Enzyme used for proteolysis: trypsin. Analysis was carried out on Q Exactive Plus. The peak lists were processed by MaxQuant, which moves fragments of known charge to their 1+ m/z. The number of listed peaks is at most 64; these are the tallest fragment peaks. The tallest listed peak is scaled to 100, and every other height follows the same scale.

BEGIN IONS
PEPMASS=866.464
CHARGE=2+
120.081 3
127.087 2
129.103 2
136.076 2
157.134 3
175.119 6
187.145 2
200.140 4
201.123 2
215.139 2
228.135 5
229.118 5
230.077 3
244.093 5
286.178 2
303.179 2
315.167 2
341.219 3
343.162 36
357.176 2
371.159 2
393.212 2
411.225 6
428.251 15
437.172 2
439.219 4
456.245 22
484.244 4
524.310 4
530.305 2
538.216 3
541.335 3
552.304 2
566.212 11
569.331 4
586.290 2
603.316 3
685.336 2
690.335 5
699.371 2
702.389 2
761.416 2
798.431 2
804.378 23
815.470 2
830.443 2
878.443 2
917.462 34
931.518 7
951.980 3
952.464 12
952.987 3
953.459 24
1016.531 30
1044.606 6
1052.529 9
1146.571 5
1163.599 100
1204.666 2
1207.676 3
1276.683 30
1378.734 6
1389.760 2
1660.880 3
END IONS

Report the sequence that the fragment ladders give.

The precursor has m/z 866.464 and charge 2+, which gives a neutral mass of 1730.913 Da.

Starting from water plus a proton (19.018), the y series reads from the C-terminus:
y1 175.119: +156.101 = R
y2 303.179: +128.060 = Q
y4 530.305: +227.126 = possibly A + R, or L/I + N, or Q + V (order not shown)
y5 690.335: +160.030 = C(+57.02)
y6 804.378: +114.043 = N
y7 917.462: +113.084 = L/I
y8 1016.531: +99.069 = V
y9 1163.599: +147.068 = F
y10 1276.683: +113.084 = L/I
y11 1389.760: +113.077 = L/I
Spacing between the final y ion and MH+: 342.16 = possibly R + W (order not shown)

b ions: N-terminus first, starting mass one proton (1.007):
b2 229.118: +228.111 = possibly D + L/I, or E + V, or M + P (order not shown)
b3 343.162: +114.044 = N
b4 456.245: +113.083 = L/I
b5 569.331: +113.086 = L/I
b7 815.470: +246.139 = possibly F + V (order not shown)

Partial sequence: [228.111]NLLFVLNC[+57.0215][227.126]QR. Read L as L or I.

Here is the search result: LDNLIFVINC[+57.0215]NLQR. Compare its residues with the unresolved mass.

LD weighs 228.111, for the gap of 228.111.
NL weighs 227.127, for the gap of 227.126.
Total: 1730.914 Da calculated, 1730.913 Da from the precursor.

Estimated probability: 99%
Fragment ions: 120.081 [F immonium] | 175.119 [y1] | 200.140 [int(NL-CO)] | 201.123 [a2] | 228.135 [int(NL)] | 229.118 [b2] | 230.077 [int(DN)] | 303.179 [y2] | 315.167 [a3] | 341.219 [int(NLI)] | 343.162 [b3] | 428.251 [a4] | 439.219 [b4-NH3] | 456.245 [b4] | 530.305 [y4] | 541.335 [a5] | 552.304 [b5-NH3] | 569.331 [b5] | 690.335 [y5] | 699.371 [b6-NH3] | 804.378 [y6] | 815.470 [b7] | 917.462 [y7] | 1016.531 [y8] | 1146.571 [y9-NH3] | 1163.599 [y9] | 1276.683 [y10] | 1389.760 [y11]